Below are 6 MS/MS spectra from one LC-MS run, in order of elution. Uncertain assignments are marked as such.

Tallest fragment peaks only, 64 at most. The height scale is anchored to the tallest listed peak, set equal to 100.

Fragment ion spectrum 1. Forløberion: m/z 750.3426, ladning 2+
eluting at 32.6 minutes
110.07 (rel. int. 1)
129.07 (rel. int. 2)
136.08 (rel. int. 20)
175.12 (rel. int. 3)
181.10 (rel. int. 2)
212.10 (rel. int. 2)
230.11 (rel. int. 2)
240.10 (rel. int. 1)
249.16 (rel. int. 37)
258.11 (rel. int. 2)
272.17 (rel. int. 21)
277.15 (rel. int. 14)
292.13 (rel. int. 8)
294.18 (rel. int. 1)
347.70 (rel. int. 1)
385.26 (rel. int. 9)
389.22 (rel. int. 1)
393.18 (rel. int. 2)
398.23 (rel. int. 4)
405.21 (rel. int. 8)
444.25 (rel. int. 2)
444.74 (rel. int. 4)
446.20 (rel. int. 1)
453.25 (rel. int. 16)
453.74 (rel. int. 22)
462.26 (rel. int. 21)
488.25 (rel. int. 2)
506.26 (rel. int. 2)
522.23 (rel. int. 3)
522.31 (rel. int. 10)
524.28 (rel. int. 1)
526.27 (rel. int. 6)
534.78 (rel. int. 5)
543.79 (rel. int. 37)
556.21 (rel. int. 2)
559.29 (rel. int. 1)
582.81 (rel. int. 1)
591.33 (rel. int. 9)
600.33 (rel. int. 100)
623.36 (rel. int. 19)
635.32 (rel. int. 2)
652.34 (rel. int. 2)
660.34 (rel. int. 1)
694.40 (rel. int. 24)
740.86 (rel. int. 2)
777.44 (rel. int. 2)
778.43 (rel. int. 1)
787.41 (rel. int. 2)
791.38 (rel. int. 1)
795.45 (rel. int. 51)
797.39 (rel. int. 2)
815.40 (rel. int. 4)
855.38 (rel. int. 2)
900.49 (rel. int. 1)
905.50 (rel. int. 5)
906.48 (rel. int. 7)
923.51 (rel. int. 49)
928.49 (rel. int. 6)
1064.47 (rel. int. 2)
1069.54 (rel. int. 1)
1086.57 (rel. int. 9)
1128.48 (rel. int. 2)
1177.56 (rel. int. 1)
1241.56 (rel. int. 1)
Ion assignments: nothing assigned
Best hit: not identified
Precursor neutral mass: 1498.671 Da

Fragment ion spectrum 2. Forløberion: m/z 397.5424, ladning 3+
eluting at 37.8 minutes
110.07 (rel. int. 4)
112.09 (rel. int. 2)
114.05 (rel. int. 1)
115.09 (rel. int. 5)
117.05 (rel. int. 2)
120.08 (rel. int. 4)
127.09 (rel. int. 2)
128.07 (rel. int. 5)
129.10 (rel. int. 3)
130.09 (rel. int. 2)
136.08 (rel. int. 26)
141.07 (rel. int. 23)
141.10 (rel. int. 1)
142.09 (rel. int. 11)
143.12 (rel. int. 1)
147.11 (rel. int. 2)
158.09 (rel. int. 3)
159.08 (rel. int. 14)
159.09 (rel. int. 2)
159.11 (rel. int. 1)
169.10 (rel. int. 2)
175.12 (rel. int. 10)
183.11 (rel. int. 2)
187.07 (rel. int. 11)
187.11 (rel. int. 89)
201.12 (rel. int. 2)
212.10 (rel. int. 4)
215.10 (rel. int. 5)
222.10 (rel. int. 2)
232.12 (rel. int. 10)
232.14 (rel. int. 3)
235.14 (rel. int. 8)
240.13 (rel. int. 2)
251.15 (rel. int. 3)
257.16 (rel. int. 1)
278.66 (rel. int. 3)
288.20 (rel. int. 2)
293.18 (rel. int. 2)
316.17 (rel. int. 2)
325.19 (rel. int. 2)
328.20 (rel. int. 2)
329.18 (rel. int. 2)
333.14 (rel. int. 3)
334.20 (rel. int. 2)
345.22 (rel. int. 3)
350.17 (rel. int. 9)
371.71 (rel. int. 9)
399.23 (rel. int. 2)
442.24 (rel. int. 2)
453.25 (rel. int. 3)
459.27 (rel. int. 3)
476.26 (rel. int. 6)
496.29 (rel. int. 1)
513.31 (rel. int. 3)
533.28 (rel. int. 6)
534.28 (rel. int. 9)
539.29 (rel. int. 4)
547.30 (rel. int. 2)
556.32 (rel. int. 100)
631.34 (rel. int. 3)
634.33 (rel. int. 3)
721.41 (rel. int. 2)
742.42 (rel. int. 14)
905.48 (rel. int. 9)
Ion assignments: 556.32: y5, 187.11: internal-DV-CO, 136.08: Y immonium, 742.42: y6, 159.08: a2, 187.07: b2, 175.12: y1, 371.71: y6(2+), 905.48: y7, 350.17: internal-YK[Carboxymethyl], 215.10: internal-DV, 539.29: y5-NH3, 212.10: internal-PN, 453.25: y7(2+), 345.22: y3, 459.27: y4, 232.14: y2, 278.66: y5(2+), 158.09: y1-NH3, 442.24: y4-NH3, 112.09: R-NH3 immonium, 325.19: internal-PNL, 328.20: y3-NH3
Best hit: ADVYK[Carboxymethyl]PNLGR 0.75
Precursor neutral mass: 1189.605 Da

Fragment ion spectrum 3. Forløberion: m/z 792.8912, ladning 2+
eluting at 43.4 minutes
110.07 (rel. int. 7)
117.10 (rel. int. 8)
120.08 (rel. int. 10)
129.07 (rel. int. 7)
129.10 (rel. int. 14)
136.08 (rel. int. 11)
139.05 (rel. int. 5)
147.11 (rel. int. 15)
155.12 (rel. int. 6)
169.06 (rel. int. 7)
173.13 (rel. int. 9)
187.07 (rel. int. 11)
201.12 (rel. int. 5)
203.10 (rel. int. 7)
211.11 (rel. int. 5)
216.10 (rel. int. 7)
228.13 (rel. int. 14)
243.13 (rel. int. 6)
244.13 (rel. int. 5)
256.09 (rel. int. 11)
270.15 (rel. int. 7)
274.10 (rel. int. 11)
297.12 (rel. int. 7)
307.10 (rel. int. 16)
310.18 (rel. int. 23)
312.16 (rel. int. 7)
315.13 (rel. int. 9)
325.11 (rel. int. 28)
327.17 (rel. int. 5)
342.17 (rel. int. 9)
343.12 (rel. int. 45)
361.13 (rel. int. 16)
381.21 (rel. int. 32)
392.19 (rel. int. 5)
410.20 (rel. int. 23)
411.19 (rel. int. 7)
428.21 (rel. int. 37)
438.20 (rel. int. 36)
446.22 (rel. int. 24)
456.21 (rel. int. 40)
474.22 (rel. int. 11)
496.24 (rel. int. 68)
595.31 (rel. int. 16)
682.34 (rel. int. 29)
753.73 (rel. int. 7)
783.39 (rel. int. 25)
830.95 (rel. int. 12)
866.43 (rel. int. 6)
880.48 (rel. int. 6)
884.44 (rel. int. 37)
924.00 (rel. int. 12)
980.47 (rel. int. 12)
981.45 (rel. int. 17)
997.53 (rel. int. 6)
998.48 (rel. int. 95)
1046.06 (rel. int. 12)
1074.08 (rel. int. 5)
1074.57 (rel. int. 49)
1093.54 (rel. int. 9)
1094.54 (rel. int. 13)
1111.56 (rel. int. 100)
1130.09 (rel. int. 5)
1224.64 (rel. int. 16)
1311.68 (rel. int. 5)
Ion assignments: 1111.56: y10, 998.48: y9, 496.24: y4, 343.12: b4-H2O, 456.21: b5-H2O, 884.44: y8, 381.21: y3, 682.34: y6, 783.39: y7, 446.22: a5, 310.18: y2, 981.45: y9-NH3, 595.31: y5, 361.13: b4, 1224.64: y11, 147.11: y1, 228.13: internal-IN, 129.10: y1-H2O, 1094.54: y10-NH3, 980.47: y9-H2O, 474.22: b5, 274.10: b3, 136.08: Y immonium, 187.07: b2, 256.09: b3-H2O, 173.13: internal-SI-CO, 1093.54: y10-H2O, 203.10: internal-TT, 169.06: b2-H2O, 216.10: internal-NT, 866.43: y8-H2O, 201.12: internal-SI, 1311.68: y12
Best hit: EGSSIINTTSVN[Deamidated]AYK 0.99
Explained intensity: 68%; Precursor neutral mass: 1583.768 Da

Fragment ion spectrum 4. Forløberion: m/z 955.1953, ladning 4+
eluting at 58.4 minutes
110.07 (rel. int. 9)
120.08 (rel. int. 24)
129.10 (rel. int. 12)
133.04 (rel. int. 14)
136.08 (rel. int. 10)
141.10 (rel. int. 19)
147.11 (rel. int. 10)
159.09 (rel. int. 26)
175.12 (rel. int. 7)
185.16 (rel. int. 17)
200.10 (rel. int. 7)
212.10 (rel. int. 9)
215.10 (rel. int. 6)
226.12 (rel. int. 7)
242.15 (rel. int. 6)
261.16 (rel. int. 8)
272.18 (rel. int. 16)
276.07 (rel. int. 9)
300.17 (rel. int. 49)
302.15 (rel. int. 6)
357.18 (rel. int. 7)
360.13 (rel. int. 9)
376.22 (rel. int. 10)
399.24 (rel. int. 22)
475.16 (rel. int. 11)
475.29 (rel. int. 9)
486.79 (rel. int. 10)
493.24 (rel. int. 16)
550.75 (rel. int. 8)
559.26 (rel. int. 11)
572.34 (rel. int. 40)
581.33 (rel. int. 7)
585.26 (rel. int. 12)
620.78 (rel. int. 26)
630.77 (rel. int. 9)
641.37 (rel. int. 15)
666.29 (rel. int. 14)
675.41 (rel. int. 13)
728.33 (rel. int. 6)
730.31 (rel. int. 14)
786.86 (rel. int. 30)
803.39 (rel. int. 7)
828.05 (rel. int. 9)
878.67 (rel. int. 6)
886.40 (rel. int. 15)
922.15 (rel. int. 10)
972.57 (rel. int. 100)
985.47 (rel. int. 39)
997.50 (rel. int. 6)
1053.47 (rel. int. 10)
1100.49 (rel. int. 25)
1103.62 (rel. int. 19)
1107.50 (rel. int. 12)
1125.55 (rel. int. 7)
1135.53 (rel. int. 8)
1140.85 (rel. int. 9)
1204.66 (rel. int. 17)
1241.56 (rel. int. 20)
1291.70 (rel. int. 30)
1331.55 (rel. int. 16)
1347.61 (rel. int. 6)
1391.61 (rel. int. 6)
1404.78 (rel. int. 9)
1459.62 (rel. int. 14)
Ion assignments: 300.17: b2, 572.34: y5, 159.09: W immonium, 120.08: F immonium, 399.24: b3, 1241.56: y21(2+), 272.18: a2, 1107.50: y29(3+), 129.10: y1-H2O, 136.08: Y immonium, 376.22: y3, 147.11: y1, 475.29: y4, 828.05: y21(3+), 110.07: H immonium, 1135.53: y19(2+), 1125.55: y9, 357.18: internal-ATSP, 997.50: y8, 1347.61: y23(2+)
Best hit: IWVVYGFATSPDPN[Deamidated]GKNDYESDHVQFYDPVTQK 0.70 or IWVVYGFATSPDPNGKN[Deamidated]DYESDHVQFYDPVTQK 0.10
Same sequence; the site is what is uncertain.
Precursor neutral mass: 3816.752 Da

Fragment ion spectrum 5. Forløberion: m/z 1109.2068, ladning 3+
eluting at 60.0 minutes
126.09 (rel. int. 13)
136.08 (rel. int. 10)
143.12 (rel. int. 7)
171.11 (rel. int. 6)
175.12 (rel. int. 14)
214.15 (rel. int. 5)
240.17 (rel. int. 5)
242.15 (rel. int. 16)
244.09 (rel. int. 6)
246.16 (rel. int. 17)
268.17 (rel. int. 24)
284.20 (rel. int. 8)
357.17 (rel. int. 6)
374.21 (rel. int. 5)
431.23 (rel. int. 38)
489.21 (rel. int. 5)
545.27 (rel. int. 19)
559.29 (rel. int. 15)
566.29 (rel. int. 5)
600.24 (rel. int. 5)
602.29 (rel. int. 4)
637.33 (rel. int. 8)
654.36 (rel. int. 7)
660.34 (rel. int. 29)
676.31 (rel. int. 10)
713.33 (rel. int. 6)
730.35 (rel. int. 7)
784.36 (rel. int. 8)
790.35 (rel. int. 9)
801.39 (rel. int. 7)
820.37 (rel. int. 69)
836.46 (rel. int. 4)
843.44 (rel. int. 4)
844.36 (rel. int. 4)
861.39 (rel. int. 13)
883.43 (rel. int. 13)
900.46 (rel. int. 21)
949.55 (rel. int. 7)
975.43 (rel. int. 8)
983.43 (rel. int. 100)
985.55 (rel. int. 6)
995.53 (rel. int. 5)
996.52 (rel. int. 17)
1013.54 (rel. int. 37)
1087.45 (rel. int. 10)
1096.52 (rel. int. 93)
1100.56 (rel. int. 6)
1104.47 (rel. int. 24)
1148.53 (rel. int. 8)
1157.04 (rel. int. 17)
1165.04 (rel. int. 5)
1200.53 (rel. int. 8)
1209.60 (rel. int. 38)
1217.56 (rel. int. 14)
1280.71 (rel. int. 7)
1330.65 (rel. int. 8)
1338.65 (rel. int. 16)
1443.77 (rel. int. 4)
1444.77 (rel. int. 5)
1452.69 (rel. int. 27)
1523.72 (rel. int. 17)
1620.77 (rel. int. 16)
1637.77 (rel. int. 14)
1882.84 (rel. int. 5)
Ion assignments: 983.43: y8, 1096.52: y9, 820.37: y7, 431.23: y4, 1209.60: y10, 1013.54: b10, 660.34: y6, 1452.69: y12, 268.17: internal-PK[Acetyl], 900.46: b9, 545.27: internal-PK[Acetyl]YN, 996.52: b10-NH3, 1157.04: y19(2+), 1523.72: y13, 246.16: y2, 242.15: internal-LQ, 1338.65: y11, 559.29: y5, 1637.77: y14, 175.12: y1, 883.43: b9-NH3, 126.09: K(ac)-NH3 immonium, 676.31: internal-PK[Acetyl]YNM, 136.08: Y immonium, 790.35: internal-PK[Acetyl]YNMN, 637.33: b7-NH3, 1148.53: y19-NH3(2+), 284.20: b3, 784.36: b8-NH3, 654.36: b7, 949.55: b10-CH4SO, 801.39: b8, 143.12: a2, 1280.71: b12, 171.11: b2, 244.09: internal-NE, 357.17: internal-NEI, 985.55: a10, 214.15: internal-LQ-CO, 995.53: b10-H2O, 566.29: b6-NH3, 240.17: internal-PK[Acetyl]-CO, 1444.77: b13 iso1, 374.21: y3, 1882.84: y16, 836.46: b9-CH4SO, 1443.77: b13
Best hit: GILQGNAM[Oxidation]VLPK[Acetyl]YNMNANEILYC[Carbamidomethyl]TQGQAR 0.90
Explained intensity: 85%; Precursor neutral mass: 3324.599 Da

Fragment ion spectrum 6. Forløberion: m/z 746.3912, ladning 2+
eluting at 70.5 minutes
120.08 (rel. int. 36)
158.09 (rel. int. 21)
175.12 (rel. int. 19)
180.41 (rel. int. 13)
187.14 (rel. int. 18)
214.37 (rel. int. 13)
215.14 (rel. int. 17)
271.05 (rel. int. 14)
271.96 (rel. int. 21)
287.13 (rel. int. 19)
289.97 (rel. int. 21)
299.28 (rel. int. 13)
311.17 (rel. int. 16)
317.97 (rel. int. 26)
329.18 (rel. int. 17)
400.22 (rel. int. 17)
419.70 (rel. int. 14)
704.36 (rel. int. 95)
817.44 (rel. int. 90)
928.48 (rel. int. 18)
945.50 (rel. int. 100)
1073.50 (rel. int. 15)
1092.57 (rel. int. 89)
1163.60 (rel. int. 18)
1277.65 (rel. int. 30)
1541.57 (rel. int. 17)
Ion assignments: 945.50: y8, 704.36: y6, 817.44: y7, 1092.57: y9, 120.08: F immonium, 1277.65: y11, 158.09: y1-NH3, 175.12: y1, 287.13: internal-TNA, 1163.60: y10, 187.14: a2, 329.18: b3, 400.22: b4, 215.14: b2, 311.17: b3-H2O
Best hit: ITNAFQISLEEAR 0.50 or LTNAFQISLEEAR 0.50
These differ only by I and L, which have the same mass.
Precursor neutral mass: 1490.768 Da

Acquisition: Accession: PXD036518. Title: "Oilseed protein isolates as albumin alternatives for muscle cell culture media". The sample was digested using trypsin. Spectra were acquired by HCD fragmentation; the instrument was Orbitrap Exploris 480.